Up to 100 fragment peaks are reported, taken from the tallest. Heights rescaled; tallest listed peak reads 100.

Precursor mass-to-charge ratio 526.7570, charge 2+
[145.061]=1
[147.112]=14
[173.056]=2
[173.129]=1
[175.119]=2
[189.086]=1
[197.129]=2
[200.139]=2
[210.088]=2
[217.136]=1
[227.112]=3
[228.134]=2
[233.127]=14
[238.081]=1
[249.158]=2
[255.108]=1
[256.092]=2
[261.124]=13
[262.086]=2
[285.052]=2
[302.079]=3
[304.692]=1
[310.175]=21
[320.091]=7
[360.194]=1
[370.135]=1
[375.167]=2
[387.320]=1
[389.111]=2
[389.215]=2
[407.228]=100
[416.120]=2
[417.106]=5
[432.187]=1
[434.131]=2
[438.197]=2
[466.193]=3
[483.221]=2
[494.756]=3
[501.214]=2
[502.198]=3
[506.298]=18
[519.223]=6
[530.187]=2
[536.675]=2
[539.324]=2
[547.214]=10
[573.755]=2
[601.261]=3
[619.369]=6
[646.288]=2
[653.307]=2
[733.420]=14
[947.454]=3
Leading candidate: DGM[Oxidation]NLVPYK
Match confidence: high
Mods: oxidation on M3
Elemental formula: C46H73N11O15S
Calculated mass: 1051.5008 Da
Matched intensity: 86%
Backbone bonds with an ion: 7 of 8
Neutral mass: 1051.499 Da
Order not shown by the fragments: D1-G2
Annotation: 145.06 a2 | 147.11 y1 | 173.06 b2 | 197.13 int VP | 200.14 int NL-CO | 228.13 int NL | 233.13 int PY-CO | 256.09 b3-CH4SO | 261.12 int PY | 262.09 int M[Oxidation]N | 302.08 b3-H2O | 310.18 y2 | 320.09 b3 | 370.14 b4-CH4SO | 375.17 int M[Oxidation]NL | 389.22 y3-H2O | 407.23 y3 | 416.12 b4-H2O | 417.11 b4-NH3 | 432.19 int GM[Oxidation]NL | 434.13 b4 | 483.22 b5-CH4SO | 494.76 precursor-CH4SO 2+ | 506.30 y4 | 519.22 a5 | 530.19 b5-NH3 | 547.21 b5 | 619.37 y5 | 646.29 b6 | 733.42 y6

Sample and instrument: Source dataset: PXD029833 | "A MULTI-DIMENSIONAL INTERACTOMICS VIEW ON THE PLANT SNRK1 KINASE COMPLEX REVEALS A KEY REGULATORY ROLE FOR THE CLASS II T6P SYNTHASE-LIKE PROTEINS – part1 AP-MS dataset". Material from Arabidopsis thaliana was analysed. Enzyme used for proteolysis: trypsin.